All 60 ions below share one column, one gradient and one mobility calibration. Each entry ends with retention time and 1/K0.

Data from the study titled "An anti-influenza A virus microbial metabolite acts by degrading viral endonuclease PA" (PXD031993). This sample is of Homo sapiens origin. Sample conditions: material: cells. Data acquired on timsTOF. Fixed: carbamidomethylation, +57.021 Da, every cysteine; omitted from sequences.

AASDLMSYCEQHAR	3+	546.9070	26.1	0.817
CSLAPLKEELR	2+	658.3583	33.5	1.019
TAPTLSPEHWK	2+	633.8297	28.7	0.973
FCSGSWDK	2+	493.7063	20.8	0.837
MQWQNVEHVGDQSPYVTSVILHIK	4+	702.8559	69.5	0.970
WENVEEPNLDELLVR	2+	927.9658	77.2	1.133
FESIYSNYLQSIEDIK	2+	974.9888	80.2	1.174
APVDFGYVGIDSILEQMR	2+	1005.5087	88.5	1.163
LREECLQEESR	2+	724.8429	11.4	1.002
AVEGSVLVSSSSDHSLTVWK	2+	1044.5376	52.3	1.324
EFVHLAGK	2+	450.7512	22.1	0.822
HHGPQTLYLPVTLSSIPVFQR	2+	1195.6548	77.9	1.300
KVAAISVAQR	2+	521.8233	13.7	0.863
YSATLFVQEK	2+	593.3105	41.9	0.931
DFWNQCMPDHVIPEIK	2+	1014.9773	70.9	1.187
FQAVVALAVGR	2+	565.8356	55.9	0.878
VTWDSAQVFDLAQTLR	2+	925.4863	82.3	1.146
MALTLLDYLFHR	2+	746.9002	87.8	1.065
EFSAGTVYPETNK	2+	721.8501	32.0	1.020
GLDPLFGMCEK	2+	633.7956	60.7	0.950
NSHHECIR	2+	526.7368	3.8	0.857
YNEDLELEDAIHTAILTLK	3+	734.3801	86.3	0.957
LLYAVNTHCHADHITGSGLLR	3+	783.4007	38.1	0.988
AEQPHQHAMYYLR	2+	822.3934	18.9	1.071
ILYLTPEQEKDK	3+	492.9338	31.7	0.812
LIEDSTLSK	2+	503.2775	20.9	0.849
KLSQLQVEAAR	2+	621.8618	19.5	0.954
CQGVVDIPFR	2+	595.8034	52.6	0.892
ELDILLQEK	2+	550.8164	53.6	0.897
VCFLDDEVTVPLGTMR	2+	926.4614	76.5	1.132
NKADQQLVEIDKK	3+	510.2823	14.8	0.777
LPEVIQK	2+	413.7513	25.7	0.775
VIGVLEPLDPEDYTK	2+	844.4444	71.4	1.096
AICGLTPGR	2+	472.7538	23.6	0.822
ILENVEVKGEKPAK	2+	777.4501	16.3	1.066
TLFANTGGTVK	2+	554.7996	29.0	0.888
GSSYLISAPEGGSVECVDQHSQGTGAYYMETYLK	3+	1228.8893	66.1	1.134
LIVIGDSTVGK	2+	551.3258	41.9	0.886
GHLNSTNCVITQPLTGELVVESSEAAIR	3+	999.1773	68.0	1.058
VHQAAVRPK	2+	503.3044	6.5	0.877
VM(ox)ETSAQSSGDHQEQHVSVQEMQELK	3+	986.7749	26.7	1.071
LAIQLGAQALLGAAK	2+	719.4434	73.3	1.012
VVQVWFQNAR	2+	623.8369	49.6	0.931
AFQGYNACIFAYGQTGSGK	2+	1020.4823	57.6	1.178
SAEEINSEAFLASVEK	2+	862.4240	60.3	1.089
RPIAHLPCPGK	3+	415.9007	14.8	0.788
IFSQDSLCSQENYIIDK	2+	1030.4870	55.0	1.197
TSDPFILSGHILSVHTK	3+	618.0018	55.2	0.915
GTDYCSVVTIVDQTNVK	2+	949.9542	57.8	1.150
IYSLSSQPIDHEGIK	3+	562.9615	36.4	0.837
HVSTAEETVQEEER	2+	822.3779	11.9	1.041
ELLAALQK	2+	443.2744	39.5	0.805
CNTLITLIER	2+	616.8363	64.1	0.935
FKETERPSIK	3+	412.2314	9.5	0.768
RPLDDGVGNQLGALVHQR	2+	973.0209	44.5	1.167
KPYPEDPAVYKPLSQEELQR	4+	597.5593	37.9	0.887
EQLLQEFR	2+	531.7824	45.1	0.885
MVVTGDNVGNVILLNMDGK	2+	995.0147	75.3	1.182
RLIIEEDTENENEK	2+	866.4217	22.8	1.087
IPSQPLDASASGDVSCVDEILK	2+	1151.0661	66.6	1.274